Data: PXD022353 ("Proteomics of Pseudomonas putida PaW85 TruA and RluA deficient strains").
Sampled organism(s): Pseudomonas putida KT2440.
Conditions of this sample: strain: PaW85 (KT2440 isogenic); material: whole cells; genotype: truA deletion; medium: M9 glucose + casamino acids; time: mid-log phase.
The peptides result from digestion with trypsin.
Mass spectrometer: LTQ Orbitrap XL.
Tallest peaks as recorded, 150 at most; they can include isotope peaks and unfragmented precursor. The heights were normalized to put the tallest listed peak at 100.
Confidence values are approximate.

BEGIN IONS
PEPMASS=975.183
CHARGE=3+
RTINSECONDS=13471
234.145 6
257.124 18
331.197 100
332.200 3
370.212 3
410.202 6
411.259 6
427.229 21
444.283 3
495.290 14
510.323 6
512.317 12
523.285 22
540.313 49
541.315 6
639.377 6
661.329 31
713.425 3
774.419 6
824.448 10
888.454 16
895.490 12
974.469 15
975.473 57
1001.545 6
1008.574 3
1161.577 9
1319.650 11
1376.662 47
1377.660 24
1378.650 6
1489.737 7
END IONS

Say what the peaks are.
* 234.145 = y2
* 331.197 = y3
* 444.283 = y4
* 661.329 = y6
* 774.419 = y7
* 888.454 = y8
* 1001.545 = y9
* 1161.577 = y10
* 1319.650 = y12
* 1376.662 = y13
* 1489.737 = y14
* 257.124 = b3
* 370.212 = b4
* 427.229 = b5
* 540.313 = b6
* 410.202 = b5-NH3
* 523.285 = b6-NH3
* 512.317 = a6
* 411.259 = internal-IPTV
* 332.200 = y3 isotope
* 541.315 = b6 isotope
* 1377.660 = y13 isotope

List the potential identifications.
1. AGQLGIPTVLVEGQALGGTC(+57.02)LNIGC(+57.02)IPSK (confidence 99%)

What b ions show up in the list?
b3, b4, b5 and b6.

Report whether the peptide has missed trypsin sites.
The peptide contains none.